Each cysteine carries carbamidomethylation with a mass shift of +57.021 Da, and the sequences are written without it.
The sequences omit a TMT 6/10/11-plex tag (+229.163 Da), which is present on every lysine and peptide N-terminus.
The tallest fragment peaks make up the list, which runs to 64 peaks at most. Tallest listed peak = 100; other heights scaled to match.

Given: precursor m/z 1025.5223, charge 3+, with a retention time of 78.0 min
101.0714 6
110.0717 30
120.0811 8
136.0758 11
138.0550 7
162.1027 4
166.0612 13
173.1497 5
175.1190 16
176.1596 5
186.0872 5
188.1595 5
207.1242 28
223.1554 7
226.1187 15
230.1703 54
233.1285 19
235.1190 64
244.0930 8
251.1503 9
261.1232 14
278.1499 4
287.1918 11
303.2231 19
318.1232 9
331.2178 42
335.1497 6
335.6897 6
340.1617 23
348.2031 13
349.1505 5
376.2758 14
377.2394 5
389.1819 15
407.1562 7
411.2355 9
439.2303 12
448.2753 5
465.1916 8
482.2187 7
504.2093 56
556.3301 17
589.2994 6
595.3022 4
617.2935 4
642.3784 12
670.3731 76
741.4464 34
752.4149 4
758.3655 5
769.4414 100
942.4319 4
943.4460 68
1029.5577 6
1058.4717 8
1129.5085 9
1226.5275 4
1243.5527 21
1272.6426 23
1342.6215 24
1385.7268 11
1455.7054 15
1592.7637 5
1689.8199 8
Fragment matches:
- 175.1190: y1
- 335.1497: y2
- 482.2187: y3
- 595.3022: y4
- 758.3655: y5
- 943.4460: y7
- 1058.4717: y8
- 1129.5085: y9
- 1243.5527: y10
- 1342.6215: y11
- 1455.7054: y12
- 1592.7637: y13
- 1689.8199: y14
- 331.2178: b1
- 556.3301: b3
- 670.3731: b4
- 769.4414: b5
- 1029.5577: b7
- 1272.6426: b9
- 1385.7268: b10
- 318.1232: y2-NH3
- 465.1916: y3-NH3
- 1226.5275: y10-NH3
- 752.4149: b5-NH3
- 303.2231: a1
- 642.3784: a4
- 741.4464: a5
- 186.0872: internal-NA
- 207.1242: internal-PH-CO
- 223.1554: internal-HL-CO
- 226.1187: internal-PQ
- 233.1285: internal-PY-CO
- 235.1190: internal-PH
- 244.0930: internal-QD
- 251.1503: internal-HL
- 261.1232: internal-PY
- 340.1617: internal-PQN
- 348.2031: internal-LPH
- 349.1505: internal-GQY
- 389.1819: internal-PYQ
- 407.1562: internal-YQD
- 439.2303: internal-PQNV
- 504.2093: internal-PYQD
- 617.2935: internal-PYQDL
- 101.0714: imm Q
- 110.0717: imm H
- 120.0811: imm F
- 136.0758: imm Y
- 230.1703: whole tag
ID: TPQNVPYQDLPHLVNADGQYLFCR, 0.99
Modifications: only the fixed ones; Precursor error: +5.5 ppm; Protein: Monoglyceride lipase (Mgll, O35678); Species: Mus musculus; Precursor neutral mass: 3073.545 Da; Residues the ladder does not order: P2-Q3, P6-Y7, Q8-D9, G18-Q19

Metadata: Species: Mus musculus. Protein digestion was performed with trypsin. Instrument used: Q Exactive HF.